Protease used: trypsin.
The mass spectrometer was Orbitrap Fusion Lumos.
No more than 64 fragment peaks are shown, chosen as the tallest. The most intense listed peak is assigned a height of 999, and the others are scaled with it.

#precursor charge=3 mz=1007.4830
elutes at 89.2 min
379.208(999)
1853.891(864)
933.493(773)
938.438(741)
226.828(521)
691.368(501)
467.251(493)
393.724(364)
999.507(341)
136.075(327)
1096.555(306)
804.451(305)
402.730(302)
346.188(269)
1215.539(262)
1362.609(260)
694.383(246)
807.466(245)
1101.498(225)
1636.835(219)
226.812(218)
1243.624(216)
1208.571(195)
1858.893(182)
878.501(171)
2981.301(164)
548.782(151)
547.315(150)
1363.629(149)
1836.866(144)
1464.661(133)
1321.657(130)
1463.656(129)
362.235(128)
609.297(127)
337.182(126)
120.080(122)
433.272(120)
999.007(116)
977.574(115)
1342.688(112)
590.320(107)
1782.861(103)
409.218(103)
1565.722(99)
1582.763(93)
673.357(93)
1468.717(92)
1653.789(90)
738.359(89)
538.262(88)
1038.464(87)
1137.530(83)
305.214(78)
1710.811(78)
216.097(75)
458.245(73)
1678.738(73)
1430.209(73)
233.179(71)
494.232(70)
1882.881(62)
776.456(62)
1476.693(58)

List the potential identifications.
[+304.2071]-GGGNTIEYFVNTTFNYPTMAEAYR [99%]

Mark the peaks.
{"y3+ +AYR": 409.218, "y4+ +E": 538.262, "y5+ +A": 609.297, "y8+ +PTM": 938.438, "y9+ +Y": 1101.498, "y10+ +N": 1215.539, "y11+ +F": 1362.609, "y12+ +T": 1463.656, "y14+ +NT": 1678.738, "b1+ +[+304.2071]-G": 362.235, "b4+ +GGN": 590.320, "b5+ +T": 691.368, "b6+ +I": 804.451, "b7+ +E": 933.493, "b8+ +Y": 1096.555, "b9+ +F": 1243.624, "b10+ +V": 1342.688, "b5-H2O+": 673.357, "a6+": 776.456, "imm F": 120.080, "imm Y": 136.075, "whole tag": 305.214, "y12+ 13C": 1464.661}

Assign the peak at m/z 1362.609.
The ion observed at m/z 1362.609 is y11+. It represents the last 11 residues (FNYPTMAEAYR), charge 1+.

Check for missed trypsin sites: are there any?
Missed sites: 0.

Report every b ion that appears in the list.
b1, b4, b5, b6, b7, b8, b9 and b10.

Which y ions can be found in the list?
y3, y4, y5, y8, y9, y10, y11, y12 and y14.